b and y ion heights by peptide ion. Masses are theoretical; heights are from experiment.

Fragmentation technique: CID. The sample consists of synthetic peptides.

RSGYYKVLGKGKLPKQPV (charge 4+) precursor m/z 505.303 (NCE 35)
215.139 | 18 y2
284.676 | 3 y5^2+
301.162 | 1 b3
341.218 | 4 y6^2+
343.198 | 3 y3
378.195 | 1 b6^2+
384.889 | 3 b10^3+
388.920 | 1 y11^3+
421.943 | 7 y12^3+
427.730 | 13 b7^2+
433.777 | 5 y8^2+
446.594 | 14 b12^3+
464.225 | 31 b4
471.293 | 4 y4
484.272 | 62 b8^2+
516.640 | 2 b14^3+
518.996 | 1 y14^3+
526.335 | 5 y10^2+
559.338 | 28 b15^3+
568.345 | 17 y5
576.830 | 7 b10^2+
582.877 | 10 y11^2+
592.357 | 2 y16^3+
602.025 | 100 b16^3+
605.341 | 2 b11^2+
627.289 | 15 b5
632.411 | 10 y12^2+
634.375 | 10 b17^3+
669.388 | 6 b12^2+
681.429 | 7 y6
696.458 | 5 y13^2+
725.930 | 7 b13^2+
755.383 | 9 b6
838.504 | 2 b15^2+
854.452 | 2 b7
866.546 | 2 y8

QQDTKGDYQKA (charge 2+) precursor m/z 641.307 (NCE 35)
218.150 | 3 y2
329.661 | 4 b6^2+
346.208 | 2 y3
372.151 | 3 b3
455.735 | 13 y8^2+
468.707 | 2 b8^2+
509.272 | 16 y4
513.249 | 8 y9^2+
532.736 | 15 b9^2+
577.278 | 16 y10^2+
596.783 | 87 b10^2+
601.294 | 15 b5
624.299 | 100 y5
658.315 | 5 b6
681.320 | 14 y6
773.342 | 9 b7
809.415 | 5 y7
910.463 | 11 y8
936.406 | 7 b8
1025.490 | 10 y9
1064.464 | 8 b9

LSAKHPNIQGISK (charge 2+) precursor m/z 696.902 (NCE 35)
234.145 | 3 y2
272.160 | 4 b3
347.229 | 1 y3
400.255 | 8 b4
404.250 | 6 y4
495.280 | 2 b9^2+
497.277 | 9 y9^2+
523.791 | 3 b10^2+
532.309 | 6 y5
537.314 | 6 b5
561.325 | 5 y10^2+
580.333 | 8 b11^2+
596.844 | 13 y11^2+
623.849 | 7 b12^2+
634.367 | 2 b6
640.359 | 8 y12^2+
645.393 | 7 y6
748.410 | 2 b7
759.436 | 9 y7
856.489 | 100 y8
861.494 | 6 b8
989.553 | 6 b9
993.548 | 57 y9
1046.574 | 2 b10
1121.643 | 2 y10
1159.658 | 12 b11
1192.680 | 1 y11
1246.690 | 4 b12

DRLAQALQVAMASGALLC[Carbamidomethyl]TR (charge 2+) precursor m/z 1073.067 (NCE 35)
549.281 | 1 y4
655.352 | 1 b6
733.403 | 2 y6
768.436 | 2 b7
790.424 | 2 y7
877.456 | 3 y8
896.495 | 2 b8
948.493 | 4 y9
995.563 | 3 b9
1015.554 | 100 y19^2+
1079.534 | 2 y10
1150.571 | 7 y11
1197.641 | 2 b11
1249.639 | 4 y12
1268.678 | 2 b12
1377.698 | 4 y13
1483.769 | 2 b15
1490.782 | 3 y14
1561.819 | 2 y15
1596.853 | 2 b16
1709.937 | 1 b17
1873.999 | 1 y18

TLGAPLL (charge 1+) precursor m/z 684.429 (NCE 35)
245.186 | 2 y2
342.239 | 100 y3
343.198 | 5 b4
413.276 | 3 y4
440.250 | 3 b5
470.297 | 11 y5
553.334 | 22 b6

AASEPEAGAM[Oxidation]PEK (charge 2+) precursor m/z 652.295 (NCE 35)
230.114 | 2 b3
359.156 | 12 b4
360.173 | 1 y7^2+
373.208 | 15 y3
473.221 | 33 y9^2+
520.244 | 6 y4
537.742 | 2 y10^2+
581.258 | 16 y11^2+
585.251 | 4 b6
591.281 | 3 y5
616.777 | 2 y12^2+
713.310 | 2 b8
719.339 | 6 y7
784.347 | 3 b9
848.382 | 3 y8
931.383 | 17 b10
945.435 | 100 y9
1074.477 | 2 y10
1157.478 | 3 b12
1161.509 | 3 y11